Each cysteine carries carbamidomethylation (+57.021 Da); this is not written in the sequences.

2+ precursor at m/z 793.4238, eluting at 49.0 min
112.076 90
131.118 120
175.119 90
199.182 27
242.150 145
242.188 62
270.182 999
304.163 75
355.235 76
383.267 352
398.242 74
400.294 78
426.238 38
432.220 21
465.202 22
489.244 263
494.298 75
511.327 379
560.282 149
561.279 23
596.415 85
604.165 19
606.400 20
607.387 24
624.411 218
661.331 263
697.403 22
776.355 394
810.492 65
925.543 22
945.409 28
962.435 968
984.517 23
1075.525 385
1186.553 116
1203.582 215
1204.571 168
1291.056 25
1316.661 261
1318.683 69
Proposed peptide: IRLQIWDTAGQER
Est. probability: 0.90
Alternatives: none in contention
Mods: none
Molecular formula: C69H112N22O21
Theoretical neutral mass: 1584.8372 Da
Explained intensity: 64%
Cleavages seen: 11 of 12
Protein: Ras-related protein Rab-12 (RAB12, Q6IQ22)
Species: Homo sapiens
Neutral mass: 1584.833 Da
Interpreted peaks: {"175.119": "y1", "242.150": "internal LQ", "304.163": "y2", "355.235": "internal LQI", "432.220": "y3", "489.244": "y4", "511.327": "b4", "560.282": "y5", "606.400": "b5-H2O", "607.387": "b5-NH3", "624.411": "b5", "661.331": "y6", "776.355": "y7", "810.492": "b6", "925.543": "b7", "945.409": "y8-NH3", "962.435": "y8", "1075.525": "y9", "1186.553": "y10-NH3", "1203.582": "y10", "1316.661": "y11"}

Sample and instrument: The analysed material came from Homo sapiens. The protease here was trypsin. Fragmentation used: HCD.